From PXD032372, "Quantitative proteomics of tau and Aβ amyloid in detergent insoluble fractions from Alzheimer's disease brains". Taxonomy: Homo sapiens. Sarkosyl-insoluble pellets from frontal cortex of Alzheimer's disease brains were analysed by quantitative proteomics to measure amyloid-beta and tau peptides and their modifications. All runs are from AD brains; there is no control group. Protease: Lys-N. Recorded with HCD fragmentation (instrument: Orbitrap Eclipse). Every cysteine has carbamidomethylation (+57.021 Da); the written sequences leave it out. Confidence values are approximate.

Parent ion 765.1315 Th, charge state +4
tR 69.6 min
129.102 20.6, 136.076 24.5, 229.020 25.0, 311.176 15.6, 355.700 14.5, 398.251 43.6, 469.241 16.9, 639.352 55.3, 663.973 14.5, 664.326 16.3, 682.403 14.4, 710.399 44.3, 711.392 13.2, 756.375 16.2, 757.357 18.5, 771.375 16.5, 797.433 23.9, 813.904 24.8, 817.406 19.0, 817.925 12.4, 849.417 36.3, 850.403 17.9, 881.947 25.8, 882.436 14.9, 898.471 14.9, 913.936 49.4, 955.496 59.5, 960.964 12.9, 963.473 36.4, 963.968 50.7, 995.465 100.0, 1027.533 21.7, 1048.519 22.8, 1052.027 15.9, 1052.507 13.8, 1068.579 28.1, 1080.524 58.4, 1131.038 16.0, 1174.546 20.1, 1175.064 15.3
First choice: RAAVPSGASTGIYEALELRDNDKTRYM(+15.99)G
Chance of being right: 90%
Monoisotopic mass: 3056.4985 Da; Error: -0.5 ppm; Share of listed intensity explained: 77%; Backbone bonds with an ion: 12 of 27; Source protein: Alpha-enolase (ENO1, P06733); Location: 32-59
Peak assignments: y6 771.375 | y12++ 757.357 | y13++ 813.904 | y14++ 849.417 | y15++ 913.936 | y16++ 995.465 | y16+++ 663.973 | y17++ 1052.027 | y18++ 1080.524 | y19++ 1131.038 | y20++ 1174.546 | b4 398.251 | b7 639.352 | b8 710.399 | b8++ 355.700 | b9 797.433 | b10 898.471 | b11 955.496 | b12 1068.579 | y16-CH4SO++ 963.473 | y18-CH4SO++ 1048.519 | b7-H2O++ 311.176 | b11-H2O++ 469.241 | a8 682.403 | imm(Y) 136.076 | y16-CH4SO++ iso1 963.968